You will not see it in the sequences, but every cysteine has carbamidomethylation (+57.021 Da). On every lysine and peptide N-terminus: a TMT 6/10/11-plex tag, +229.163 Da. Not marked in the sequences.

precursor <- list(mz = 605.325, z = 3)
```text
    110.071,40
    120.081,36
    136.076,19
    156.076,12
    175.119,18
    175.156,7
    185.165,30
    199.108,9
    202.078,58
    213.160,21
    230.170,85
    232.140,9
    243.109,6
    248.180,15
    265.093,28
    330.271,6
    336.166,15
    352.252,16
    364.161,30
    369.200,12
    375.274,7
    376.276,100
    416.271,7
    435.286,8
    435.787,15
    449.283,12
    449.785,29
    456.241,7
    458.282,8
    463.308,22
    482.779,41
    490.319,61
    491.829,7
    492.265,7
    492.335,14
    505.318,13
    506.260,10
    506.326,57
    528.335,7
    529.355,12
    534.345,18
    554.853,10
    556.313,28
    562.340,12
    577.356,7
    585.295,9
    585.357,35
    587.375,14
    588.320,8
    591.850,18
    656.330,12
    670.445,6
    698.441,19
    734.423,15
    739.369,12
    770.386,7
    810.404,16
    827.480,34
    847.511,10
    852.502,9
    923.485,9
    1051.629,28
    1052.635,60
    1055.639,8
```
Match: ALGGGLELAM(ox)ACHIR, favoured
Fragment ions:
```text
    110.071,40 imm. H
    120.081,36 ?
    136.076,19 ?
    156.076,12 ?
    175.119,18 y1
    175.156,7 ?
    185.165,30 ?
    199.108,9 ?
    202.078,58 ?
    213.160,21 ?
    230.170,85 cleaved tag
    232.140,9 ?
    243.109,6 ?
    248.180,15 ?
    265.093,28 ?
    330.271,6 ?
    336.166,15 ?
    352.252,16 ?
    364.161,30 ?
    369.200,12 ?
    375.274,7 ?
    376.276,100 ?
    416.271,7 ?
    435.286,8 ?
    435.787,15 ?
    449.283,12 ?
    449.785,29 ?
    456.241,7 ?
    458.282,8 ?
    463.308,22 ?
    482.779,41 ?
    490.319,61 ?
    491.829,7 ?
    492.265,7 ?
    492.335,14 ?
    505.318,13 ?
    506.260,10 ?
    506.326,57 ?
    528.335,7 b4
    529.355,12 ?
    534.345,18 ?
    554.853,10 ?
    556.313,28 ?
    562.340,12 ?
    577.356,7 ?
    585.295,9 y4
    585.357,35 b5
    587.375,14 ?
    588.320,8 ?
    591.850,18 ?
    656.330,12 y5
    670.445,6 a6
    698.441,19 b6
    734.423,15 ?
    739.369,12 y6-CH4SO
    770.386,7 ?
    810.404,16 y7-CH4SO
    827.480,34 b7
    847.511,10 ?
    852.502,9 ?
    923.485,9 y8-CH4SO
    1051.629,28 ?
    1052.635,60 ?
    1055.639,8 ?
```

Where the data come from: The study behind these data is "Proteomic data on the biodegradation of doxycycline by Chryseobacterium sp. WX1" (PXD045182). Taxon: Chryseobacterium sp. P567. Digestion of the proteins employed trypsin. Fragmentation: HCD; instrument: Orbitrap Exploris 480.